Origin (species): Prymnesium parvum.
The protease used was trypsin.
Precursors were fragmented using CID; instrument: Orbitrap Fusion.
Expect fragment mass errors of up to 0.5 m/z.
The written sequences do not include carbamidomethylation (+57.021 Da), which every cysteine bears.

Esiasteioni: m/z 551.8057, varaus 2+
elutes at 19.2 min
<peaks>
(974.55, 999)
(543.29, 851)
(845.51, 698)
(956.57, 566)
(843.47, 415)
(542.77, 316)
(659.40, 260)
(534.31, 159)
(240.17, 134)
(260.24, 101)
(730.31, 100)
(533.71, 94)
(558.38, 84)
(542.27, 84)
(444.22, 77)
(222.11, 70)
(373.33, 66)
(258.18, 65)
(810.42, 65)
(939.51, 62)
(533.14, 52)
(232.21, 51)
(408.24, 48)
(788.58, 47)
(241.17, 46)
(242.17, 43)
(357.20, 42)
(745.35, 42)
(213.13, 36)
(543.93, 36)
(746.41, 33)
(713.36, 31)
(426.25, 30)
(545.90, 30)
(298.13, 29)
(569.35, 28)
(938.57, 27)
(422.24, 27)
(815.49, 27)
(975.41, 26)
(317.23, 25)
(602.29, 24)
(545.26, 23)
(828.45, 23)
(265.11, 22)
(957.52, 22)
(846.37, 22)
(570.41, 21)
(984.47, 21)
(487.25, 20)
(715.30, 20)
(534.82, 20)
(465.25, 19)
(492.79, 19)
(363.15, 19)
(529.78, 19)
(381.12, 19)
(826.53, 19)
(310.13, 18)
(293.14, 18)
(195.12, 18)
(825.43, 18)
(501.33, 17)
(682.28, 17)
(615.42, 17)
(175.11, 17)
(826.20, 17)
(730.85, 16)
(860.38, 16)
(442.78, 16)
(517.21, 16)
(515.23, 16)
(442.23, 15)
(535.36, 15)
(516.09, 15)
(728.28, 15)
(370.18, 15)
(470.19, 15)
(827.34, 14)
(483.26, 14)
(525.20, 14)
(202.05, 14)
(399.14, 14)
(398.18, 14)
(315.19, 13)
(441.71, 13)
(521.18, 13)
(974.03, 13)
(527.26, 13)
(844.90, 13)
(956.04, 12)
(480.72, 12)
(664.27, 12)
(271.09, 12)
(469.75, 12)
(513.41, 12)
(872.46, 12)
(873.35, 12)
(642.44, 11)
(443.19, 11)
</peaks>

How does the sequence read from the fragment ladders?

Given a precursor m/z of 551.8057 and a charge of 2+, the neutral mass equals 1101.597 Da.

From the C-terminus, the y series, with water plus one proton (19.018) as its origin:
y2 260.24: +241.22 = a mass that would fit K/Q + L/I
y3 373.33: +113.09 = L/I
y5 558.38: +185.05 = a mass that would fit A + N, or G + K/Q
y6 659.40: +101.02 = T
y7 788.58: +129.18 = E
y8 845.51: +56.93 = G
y9 974.55: +129.04 = E
Going from the last y ion to the whole peptide (MH+): 128.05 = K/Q

We read the b series from the N-terminus, starting from a proton (1.007):
b2 258.18: +257.17 = a mass that would fit A + W, or C(+57.02) + P, or E + K/Q, or R + T
b? 444.22: +186.04 = a mass that would fit W, or A + D, or E + G, or S + V
b? 545.26: +101.04 = T
b? 602.29: +57.03 = G
b? 730.31: +128.02 = K/Q
b? 843.47: +113.16 = L/I
b? 956.57: +113.10 = L/I
From the end of the b ladder to the whole peptide (MH+, less water): 128.02 = K/Q

Record: peptide KEGETGQILK, matched; mass 1101.603 Da, calculated. Note that the steps do not separate L from I or K from Q.

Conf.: almost certain, 99%
Explained peaks:
* 260.24 = y2
* 373.33 = y3
* 558.38 = y5
* 659.40 = y6
* 788.58 = y7
* 845.51 = y8
* 974.55 = y9
* 258.18 = b2
* 444.22 = b4
* 545.26 = b5
* 602.29 = b6
* 730.31 = b7
* 843.47 = b8
* 956.57 = b9
* 828.45 = y8-NH3
* 240.17 = b2-H2O
* 298.13 = b3-NH3
* 426.25 = b4-H2O
* 713.36 = b7-NH3
* 938.57 = b9-H2O
* 939.51 = b9-NH3
* 815.49 = a8
* 543.29 = p-H2O++
* 846.37 = y8 13C
* 975.41 = y9 13C